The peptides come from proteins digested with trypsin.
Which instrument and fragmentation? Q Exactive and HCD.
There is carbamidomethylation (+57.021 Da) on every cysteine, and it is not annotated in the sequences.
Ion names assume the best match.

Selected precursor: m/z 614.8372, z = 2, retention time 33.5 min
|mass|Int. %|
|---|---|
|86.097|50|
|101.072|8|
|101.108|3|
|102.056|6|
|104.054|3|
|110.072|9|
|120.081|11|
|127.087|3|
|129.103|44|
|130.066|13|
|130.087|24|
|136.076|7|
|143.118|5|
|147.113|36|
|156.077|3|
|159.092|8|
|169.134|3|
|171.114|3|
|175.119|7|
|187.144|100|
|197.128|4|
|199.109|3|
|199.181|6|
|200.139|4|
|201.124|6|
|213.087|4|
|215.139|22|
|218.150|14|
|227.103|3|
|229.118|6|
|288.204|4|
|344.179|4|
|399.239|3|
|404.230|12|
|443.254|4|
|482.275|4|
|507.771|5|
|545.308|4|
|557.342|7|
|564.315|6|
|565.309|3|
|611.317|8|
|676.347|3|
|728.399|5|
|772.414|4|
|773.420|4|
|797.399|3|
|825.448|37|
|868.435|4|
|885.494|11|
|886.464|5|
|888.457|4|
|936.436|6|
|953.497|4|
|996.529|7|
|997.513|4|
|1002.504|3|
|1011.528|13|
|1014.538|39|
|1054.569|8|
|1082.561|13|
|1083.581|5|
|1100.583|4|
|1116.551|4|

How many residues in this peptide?
Number of residues: 10.

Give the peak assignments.
| m/z | ion |
|---|---|
| 86.097 | imm(L/I) |
| 101.108 | imm(K) |
| 102.056 | imm(E) |
| 129.103 | y1-H2O |
| 130.087 | y1-NH3 |
| 147.113 | y1 |
| 159.092 | imm(W) |
| 187.144 | a2 |
| 197.128 | b2-H2O |
| 200.139 | y2-H2O |
| 201.124 | y2-NH3 |
| 213.087 | internal PD |
| 215.139 | b2 |
| 218.150 | y2 |
| 344.179 | b3 |
| 404.230 | y3 |
| 443.254 | y7²⁺ |
| 482.275 | internal LRPD |
| 507.771 | y8²⁺ |
| 564.315 | y9²⁺ |
| 772.414 | y6 |
| 825.448 | b7 |
| 885.494 | y7 |
| 996.529 | y8-H2O |
| 997.513 | y8-NH3 |
| 1011.528 | b8 |
| 1014.538 | y8 |
| 1054.569 | a9 |
| 1082.561 | b9 |

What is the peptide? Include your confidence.
TIELRPDWAK [0.99]